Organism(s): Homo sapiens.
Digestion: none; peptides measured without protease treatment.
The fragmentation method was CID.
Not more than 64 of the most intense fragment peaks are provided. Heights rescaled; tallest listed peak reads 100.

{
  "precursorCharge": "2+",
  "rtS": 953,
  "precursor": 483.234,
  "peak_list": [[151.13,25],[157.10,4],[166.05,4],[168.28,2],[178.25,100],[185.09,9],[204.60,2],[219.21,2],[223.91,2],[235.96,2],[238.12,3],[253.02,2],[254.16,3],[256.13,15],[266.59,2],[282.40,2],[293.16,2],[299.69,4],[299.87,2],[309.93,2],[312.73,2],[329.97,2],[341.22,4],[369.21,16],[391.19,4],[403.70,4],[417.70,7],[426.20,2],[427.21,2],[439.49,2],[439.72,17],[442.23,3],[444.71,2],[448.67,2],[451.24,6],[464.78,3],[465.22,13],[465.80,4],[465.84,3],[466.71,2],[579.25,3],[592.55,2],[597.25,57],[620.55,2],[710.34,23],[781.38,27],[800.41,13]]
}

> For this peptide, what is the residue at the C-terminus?
Methionine (M)

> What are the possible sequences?
SPAIKDSTM(ox), probability 0.99

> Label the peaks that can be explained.
157.10 (a(2)), 166.05 (y(1)), 185.09 (b(2)), 238.12 (b(3)-18), 256.13 (b(3)), 341.22 (a(4)), 369.21 (b(4)), 391.19 (y(7)^2), 439.72 (y(8)^2), 451.24 (precursor-64^2), 579.25 (y(5)-18), 597.25 (y(5)), 710.34 (y(6)), 781.38 (y(7)), 800.41 (b(8))